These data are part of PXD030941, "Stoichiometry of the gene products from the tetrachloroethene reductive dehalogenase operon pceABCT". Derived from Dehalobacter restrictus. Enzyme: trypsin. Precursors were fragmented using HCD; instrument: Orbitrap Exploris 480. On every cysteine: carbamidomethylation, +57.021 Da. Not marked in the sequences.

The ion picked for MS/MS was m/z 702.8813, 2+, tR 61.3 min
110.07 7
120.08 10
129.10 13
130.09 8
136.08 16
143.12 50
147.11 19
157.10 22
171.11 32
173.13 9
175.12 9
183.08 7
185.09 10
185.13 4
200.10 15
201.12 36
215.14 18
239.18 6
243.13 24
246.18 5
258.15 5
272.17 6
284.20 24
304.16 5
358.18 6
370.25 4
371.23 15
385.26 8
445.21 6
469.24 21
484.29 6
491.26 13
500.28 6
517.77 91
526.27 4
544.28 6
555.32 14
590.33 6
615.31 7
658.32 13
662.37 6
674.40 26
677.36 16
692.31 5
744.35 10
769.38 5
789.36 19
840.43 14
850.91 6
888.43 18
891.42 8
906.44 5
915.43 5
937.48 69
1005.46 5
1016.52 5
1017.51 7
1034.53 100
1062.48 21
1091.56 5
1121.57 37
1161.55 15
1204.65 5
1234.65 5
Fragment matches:
* 129.10 = y1-18
* 130.09 = y1-17
* 136.08 = Imm-Y
* 143.12 = a2
* 147.11 = y1
* 157.10 = internal SP-28
* 171.11 = b2
* 173.13 = internal IS-28
* 185.09 = internal SP
* 201.12 = internal IS
* 246.18 = y2
* 284.20 = b3
* 358.18 = internal PPY
* 371.23 = b4
* 445.21 = internal SPPY
* 469.24 = y8(2+)
* 491.26 = y4
* 517.77 = y9(2+)
* 544.28 = internal PPYSV
* 590.33 = y5
* 658.32 = internal PPYSVN
* 677.36 = y6
* 692.31 = internal PYSVNM
* 840.43 = y7
* 937.48 = y8
* 1016.52 = y9-18
* 1017.51 = y9-17
* 1034.53 = y9
* 1121.57 = y10
* 1234.65 = y11
Shortlist:
1. GIISPPYSVNMVK: 0.99
Elemental formula: C64H105N15O18S | Matched intensity: 68% | Backbone bonds with an ion: 10 of 12 | Source protein: Methylthioribose-1-phosphate isomerase (mtnA, A0A857DII7) | Organism: Dehalobacter restrictus | Stretches of unproven order: G1-I2, N10-M11